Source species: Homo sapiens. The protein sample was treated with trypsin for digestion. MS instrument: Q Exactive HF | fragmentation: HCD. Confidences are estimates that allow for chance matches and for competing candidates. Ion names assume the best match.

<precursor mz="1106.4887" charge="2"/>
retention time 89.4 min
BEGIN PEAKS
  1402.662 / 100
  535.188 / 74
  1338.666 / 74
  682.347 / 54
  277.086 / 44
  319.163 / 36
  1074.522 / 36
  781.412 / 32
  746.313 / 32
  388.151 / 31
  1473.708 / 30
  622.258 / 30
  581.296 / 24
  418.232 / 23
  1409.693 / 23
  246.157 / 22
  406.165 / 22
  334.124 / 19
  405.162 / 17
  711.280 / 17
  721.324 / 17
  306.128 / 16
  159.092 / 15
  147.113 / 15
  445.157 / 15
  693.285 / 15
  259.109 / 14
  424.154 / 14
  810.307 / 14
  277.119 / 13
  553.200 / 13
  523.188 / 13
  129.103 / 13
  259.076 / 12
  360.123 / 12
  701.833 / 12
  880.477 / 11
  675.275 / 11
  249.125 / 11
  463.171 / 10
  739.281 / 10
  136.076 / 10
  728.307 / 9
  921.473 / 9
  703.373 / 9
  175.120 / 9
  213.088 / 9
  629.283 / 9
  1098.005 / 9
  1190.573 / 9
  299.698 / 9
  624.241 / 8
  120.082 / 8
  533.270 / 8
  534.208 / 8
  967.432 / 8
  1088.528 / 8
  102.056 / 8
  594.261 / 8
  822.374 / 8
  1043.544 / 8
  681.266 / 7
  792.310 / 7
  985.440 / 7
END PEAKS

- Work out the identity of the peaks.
  a1	102.056
imm(F)	120.082
y1-H2O	129.103
imm(Y)	136.076
y1	147.113
imm(W)	159.092
internal PD	213.088
a2	249.125
internal EM[Oxidation]-H2O	259.076
b2-H2O	259.109
internal EM[Oxidation]	277.086
b2	277.119
internal M[Oxidation]W-CO	306.128
y3	319.163
internal M[Oxidation]W	334.124
internal PDM[Oxidation]	360.123
b3-H2O	388.151
internal M[Oxidation]WA	405.162
b3	406.165
y4	418.232
internal FEM[Oxidation]	424.154
internal PDM[Oxidation]Y	523.188
internal EM[Oxidation]WA	534.208
b4-H2O	535.188
b4	553.200
y5	581.296
internal PDM[Oxidation]YV	622.258
b5-CH4SO	675.275
y6	682.347
y12^2+	701.833
a5	711.280
internal PDM[Oxidation]YVV	721.324
b5	739.281
b6-CH4SO	746.313
y7	781.412
b6-H2O	792.310
b6	810.307
y8	880.477
y9	1043.544
y10	1190.573
y12-CH4SO	1338.666
y12	1402.662
y13-CH4SO	1409.693
y13	1473.708

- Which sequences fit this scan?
  - EFEM[Oxidation]WAPDM[Oxidation]YVVTYVGDK	0.99

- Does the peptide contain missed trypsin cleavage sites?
  Zero.

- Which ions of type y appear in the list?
  y1, y3, y4, y5, y6, y7, y8, y9, y10, y12 and y13.